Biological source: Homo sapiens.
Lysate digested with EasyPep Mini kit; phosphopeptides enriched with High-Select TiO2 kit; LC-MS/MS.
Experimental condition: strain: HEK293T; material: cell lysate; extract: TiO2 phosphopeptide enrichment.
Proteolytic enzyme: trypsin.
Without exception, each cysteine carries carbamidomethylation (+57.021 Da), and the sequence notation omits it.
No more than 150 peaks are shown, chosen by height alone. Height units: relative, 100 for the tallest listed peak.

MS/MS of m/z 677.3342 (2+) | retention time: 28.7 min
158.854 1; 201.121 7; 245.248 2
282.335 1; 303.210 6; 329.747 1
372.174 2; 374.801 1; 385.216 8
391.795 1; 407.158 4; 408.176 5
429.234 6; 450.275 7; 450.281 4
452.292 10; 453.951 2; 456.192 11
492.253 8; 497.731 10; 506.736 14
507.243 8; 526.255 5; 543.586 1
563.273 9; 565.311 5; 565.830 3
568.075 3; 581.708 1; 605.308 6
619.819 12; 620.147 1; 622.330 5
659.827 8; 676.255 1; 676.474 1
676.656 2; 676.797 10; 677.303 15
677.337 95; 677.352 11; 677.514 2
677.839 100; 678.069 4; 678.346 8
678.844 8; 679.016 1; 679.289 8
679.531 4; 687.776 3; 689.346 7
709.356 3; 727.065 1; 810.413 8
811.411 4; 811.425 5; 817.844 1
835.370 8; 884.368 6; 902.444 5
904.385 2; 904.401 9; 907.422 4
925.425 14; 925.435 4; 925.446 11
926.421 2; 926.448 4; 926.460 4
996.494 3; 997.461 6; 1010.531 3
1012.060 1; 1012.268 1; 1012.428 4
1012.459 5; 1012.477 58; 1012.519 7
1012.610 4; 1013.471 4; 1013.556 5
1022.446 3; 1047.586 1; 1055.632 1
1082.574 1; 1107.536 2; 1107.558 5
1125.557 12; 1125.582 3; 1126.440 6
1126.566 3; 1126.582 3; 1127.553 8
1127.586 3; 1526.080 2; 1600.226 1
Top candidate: DIISDTSGDFRK
Est. probability: 99%
Close rivals: nothing close
Share of listed intensity explained: 58% | Backbone bonds with an ion: 10 of 11 | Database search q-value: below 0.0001 | Neutral mass: 1352.654 Da | Residues whose order the peaks leave open: R11-K12
What each peak is: {"201.121": "a2", "303.210": "y2", "407.158": "int(SGDF)", "429.234": "b4", "450.281": "y3", "497.731": "y9-18^2", "506.736": "y9^2", "526.255": "b5-18", "563.273": "y10^2", "565.311": "y4", "605.308": "y5-17", "619.819": "y11^2", "622.330": "y5", "677.337": "precursor^2", "677.839": "precursor^2 isotope", "678.346": "precursor^2 2nd isotope", "678.844": "precursor^2 3rd isotope", "709.356": "y6", "810.413": "y7", "811.411": "y7 isotope", "904.385": "b9", "907.422": "y8-18", "925.435": "y8", "1012.477": "y9", "1013.471": "y9 isotope", "1107.536": "y10-18", "1125.557": "y10", "1126.566": "y10 isotope"}